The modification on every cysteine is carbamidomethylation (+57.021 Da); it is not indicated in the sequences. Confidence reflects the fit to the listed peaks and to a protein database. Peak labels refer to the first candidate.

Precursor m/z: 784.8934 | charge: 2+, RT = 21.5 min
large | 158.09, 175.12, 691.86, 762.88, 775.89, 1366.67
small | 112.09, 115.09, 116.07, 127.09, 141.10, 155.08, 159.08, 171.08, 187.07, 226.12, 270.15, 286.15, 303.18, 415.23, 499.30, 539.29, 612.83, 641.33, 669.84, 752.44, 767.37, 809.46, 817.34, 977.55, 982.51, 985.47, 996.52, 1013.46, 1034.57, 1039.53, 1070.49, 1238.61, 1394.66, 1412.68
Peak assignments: -
Interpretation: no peptide assigned
Neutral mass: 1567.772 Da

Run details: Origin (species): Homo sapiens. Experimental condition: material: Dupuytren's cord explant tissue; clinical group: Dupuytren's disease. Digestion was done with trypsin. Measured on Q Exactive.